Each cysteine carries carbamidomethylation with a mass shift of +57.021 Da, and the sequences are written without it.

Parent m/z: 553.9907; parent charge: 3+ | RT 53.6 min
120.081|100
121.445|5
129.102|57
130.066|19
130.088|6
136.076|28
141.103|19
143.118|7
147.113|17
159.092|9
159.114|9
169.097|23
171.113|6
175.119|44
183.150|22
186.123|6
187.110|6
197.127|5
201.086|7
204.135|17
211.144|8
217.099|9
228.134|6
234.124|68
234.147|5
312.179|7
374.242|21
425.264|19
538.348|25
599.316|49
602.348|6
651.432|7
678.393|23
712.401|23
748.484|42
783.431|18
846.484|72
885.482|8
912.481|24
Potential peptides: {"RIEAEIAEPLLLHR": "very high"}
Elemental formula: C74H126N22O21
Intensity explained: 30%
Bonds covered: 9 of 13
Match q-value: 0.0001
Precursor neutral mass: 1658.950 Da
Order not fixed by the main ion series: R1-E5
Matched peaks:
120.081|100 "?"
121.445|5 "?"
129.102|57 "?"
130.066|19 "?"
130.088|6 "?"
136.076|28 "?"
141.103|19 "?"
143.118|7 "?"
147.113|17 "?"
159.092|9 "?"
159.114|9 "?"
169.097|23 "?"
171.113|6 "?"
175.119|44 "y1"
183.150|22 "?"
186.123|6 "?"
187.110|6 "?"
197.127|5 "?"
201.086|7 "?"
204.135|17 "?"
211.144|8 "?"
217.099|9 "?"
228.134|6 "?"
234.124|68 "?"
234.147|5 "?"
312.179|7 "y2"
374.242|21 "?"
425.264|19 "y3"
538.348|25 "y4"
599.316|49 "b5"
602.348|6 "?"
651.432|7 "y5"
678.393|23 "?"
712.401|23 "b6"
748.484|42 "y6"
783.431|18 "b7"
846.484|72 "?"
885.482|8 "?"
912.481|24 "b8"

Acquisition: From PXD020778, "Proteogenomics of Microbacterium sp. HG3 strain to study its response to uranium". organism=Microbacterium sp. The sample: strain: HG3. Proteolysis was carried out with trypsin. Tandem mass spectra were obtained on Q Exactive HF.